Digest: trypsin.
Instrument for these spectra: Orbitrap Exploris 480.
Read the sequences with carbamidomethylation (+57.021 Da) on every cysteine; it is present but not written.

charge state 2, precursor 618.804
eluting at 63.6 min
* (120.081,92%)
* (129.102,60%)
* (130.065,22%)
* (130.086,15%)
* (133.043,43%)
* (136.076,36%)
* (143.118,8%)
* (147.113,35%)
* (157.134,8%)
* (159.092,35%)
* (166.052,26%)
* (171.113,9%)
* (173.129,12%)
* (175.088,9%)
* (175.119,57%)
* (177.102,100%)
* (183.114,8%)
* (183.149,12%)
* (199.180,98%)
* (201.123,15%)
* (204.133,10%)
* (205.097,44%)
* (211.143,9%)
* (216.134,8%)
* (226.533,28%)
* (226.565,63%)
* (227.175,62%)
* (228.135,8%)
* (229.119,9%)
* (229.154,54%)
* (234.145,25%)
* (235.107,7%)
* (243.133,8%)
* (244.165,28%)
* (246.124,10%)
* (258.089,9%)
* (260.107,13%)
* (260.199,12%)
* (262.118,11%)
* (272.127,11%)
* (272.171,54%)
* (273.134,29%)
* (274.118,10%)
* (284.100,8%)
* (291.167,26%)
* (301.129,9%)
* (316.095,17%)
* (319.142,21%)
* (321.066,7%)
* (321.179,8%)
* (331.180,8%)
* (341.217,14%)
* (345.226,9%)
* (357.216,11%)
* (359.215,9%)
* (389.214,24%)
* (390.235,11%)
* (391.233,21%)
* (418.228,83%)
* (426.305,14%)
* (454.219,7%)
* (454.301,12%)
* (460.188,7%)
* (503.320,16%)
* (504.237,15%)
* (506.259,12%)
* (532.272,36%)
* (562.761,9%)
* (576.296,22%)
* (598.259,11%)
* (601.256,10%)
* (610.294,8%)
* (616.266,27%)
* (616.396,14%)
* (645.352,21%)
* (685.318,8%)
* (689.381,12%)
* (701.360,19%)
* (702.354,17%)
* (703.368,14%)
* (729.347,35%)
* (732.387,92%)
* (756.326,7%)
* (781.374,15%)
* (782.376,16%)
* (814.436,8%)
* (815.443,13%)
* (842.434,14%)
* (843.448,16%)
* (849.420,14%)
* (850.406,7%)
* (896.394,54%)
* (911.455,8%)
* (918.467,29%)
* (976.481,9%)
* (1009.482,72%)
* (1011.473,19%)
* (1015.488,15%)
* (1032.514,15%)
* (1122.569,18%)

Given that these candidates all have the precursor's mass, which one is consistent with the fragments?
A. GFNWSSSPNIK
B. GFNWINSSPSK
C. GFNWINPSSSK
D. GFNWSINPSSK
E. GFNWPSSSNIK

Best fit: D
b and y ions matched in the spectrum: 8 for A, 8 for B, 8 for C, 11 for D and 7 for E.

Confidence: 0.99
Ion assignments:
- Imm-F, 120.081
- y(1)-H2O, 129.102
- y(1)-NH3, 130.086
- y(1), 147.113
- Imm-W, 159.092
- a(2), 177.102
- b(2), 205.097
- y(2)-H2O, 216.134
- y(2), 234.145
- b(3)-H2O, 301.129
- b(3), 319.142
- y(3), 321.179
- y(4), 418.228
- y(5), 532.272
- precursor-NH3(2+), 610.294
- y(6), 645.352
- y(7), 732.387
- y(8), 918.467
- y(9)-NH3, 1015.488
- y(9), 1032.514